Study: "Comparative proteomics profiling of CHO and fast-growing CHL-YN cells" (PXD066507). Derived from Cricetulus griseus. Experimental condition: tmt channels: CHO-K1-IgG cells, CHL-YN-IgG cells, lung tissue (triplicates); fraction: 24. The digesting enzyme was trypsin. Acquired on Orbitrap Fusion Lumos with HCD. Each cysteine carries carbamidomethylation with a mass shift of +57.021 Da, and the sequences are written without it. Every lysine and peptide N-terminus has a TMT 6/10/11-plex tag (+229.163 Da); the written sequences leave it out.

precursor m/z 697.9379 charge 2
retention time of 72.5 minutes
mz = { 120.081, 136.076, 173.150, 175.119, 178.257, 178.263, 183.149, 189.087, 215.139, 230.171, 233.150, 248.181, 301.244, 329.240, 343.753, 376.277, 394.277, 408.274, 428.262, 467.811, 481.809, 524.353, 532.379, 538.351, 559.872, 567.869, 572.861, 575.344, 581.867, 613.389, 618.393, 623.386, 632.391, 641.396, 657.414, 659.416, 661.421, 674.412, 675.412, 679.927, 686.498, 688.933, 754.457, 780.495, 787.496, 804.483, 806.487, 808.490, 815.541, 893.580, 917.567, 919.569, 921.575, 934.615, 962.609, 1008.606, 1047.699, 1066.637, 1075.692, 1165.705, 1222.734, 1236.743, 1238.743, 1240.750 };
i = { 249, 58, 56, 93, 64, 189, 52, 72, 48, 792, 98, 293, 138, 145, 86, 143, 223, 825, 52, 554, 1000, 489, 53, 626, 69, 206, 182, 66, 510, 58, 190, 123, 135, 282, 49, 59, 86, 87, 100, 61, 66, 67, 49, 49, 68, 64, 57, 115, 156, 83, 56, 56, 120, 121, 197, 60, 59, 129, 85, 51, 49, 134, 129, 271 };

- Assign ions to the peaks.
    233.150 y2
  1066.637 y7
  329.240 b1
  686.498 b2
  815.541 b3
  962.609 b4
  481.809 b4(2+)
  1075.692 b5
  538.351 b5(2+)
  581.867 b6(2+)
  632.391 b7(2+)
  215.139 y2-H2O
  572.861 b6-H2O(2+)
  623.386 b7-H2O(2+)
  301.244 a1
  934.615 a4
  1047.699 a5
  688.933 parent-H2O(2+)
  120.081 immonium F
  230.171 intact tag

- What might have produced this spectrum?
  VKEFLSTL
Probability: 99%

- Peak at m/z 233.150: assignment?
  At m/z 233.150: y2, corresponding to the last 2 residues (TL), charge 1+.

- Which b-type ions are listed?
  b1, b2, b3, b4, b5, b6 and b7.

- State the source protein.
  Deoxycytidine kinase (Dck, G3I4C0), residues 253 to 260 (shared; other genes: 2).